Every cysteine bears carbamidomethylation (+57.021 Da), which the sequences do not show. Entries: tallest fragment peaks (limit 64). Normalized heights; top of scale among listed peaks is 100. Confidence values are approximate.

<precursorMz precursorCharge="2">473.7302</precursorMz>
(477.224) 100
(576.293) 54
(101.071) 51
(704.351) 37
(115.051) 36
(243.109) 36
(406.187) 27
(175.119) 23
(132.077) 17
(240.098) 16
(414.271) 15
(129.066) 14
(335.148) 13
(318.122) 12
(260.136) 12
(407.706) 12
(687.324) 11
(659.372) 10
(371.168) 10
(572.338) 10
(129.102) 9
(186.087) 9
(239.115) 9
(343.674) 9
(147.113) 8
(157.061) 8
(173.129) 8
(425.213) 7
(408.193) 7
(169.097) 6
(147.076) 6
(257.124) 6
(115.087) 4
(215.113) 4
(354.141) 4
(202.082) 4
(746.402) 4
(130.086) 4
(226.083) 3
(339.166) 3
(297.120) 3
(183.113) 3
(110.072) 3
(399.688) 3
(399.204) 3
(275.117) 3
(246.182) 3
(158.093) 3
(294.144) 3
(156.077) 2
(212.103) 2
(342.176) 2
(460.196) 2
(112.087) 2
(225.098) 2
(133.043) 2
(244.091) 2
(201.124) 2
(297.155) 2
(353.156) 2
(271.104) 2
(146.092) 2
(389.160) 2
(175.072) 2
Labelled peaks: 175.119 [y1]; 335.148 [y2]; 406.187 [y3]; 477.224 [y4]; 239.115 [y4^2]; 576.293 [y5]; 704.351 [y6]; 115.051 [b2]; 243.109 [b3]; 371.168 [b4]; 158.093 [y1-NH3]; 318.122 [y2-NH3]; 389.160 [y3-NH3]; 460.196 [y4-NH3]; 687.324 [y6-NH3]; 408.193 [y7-NH3^2]; 225.098 [b3-H2O]; 226.083 [b3-NH3]; 353.156 [b4-H2O]; 354.141 [b4-NH3]; 215.113 [a3]; 186.087 [internal GQ]; 257.124 [internal QQ]; 101.071 [imm Q]; 112.087 [imm R-NH3]; 133.043 [imm C(cam)]
Best hit: GGQQVAACR
Probability correct: 99%
Alternatives: none
Elemental formula: C36H63N15O13S
Theoretical neutral mass: 945.4450 Da
Mass error: +0.8 ppm
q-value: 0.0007

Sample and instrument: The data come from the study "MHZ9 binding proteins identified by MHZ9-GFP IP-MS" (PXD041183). Sample organism: Oryza sativa. The study identifies proteins that bind the rice protein MHZ9 by immunoprecipitation and mass spectrometry. Ethylene-treated etiolated seedlings expressing GFP-MHZ9 were to be compared with wild-type seedlings as negative control. Recorded for this sample: material: etiolated seedlings; treatment: ethylene; dose: 10 μL/L; time: 8 h ethylene, 2-day-old seedlings; extract: GFP-Trap immunoprecipitation. Digestion of the proteins employed trypsin. Acquisition instrument: Q Exactive.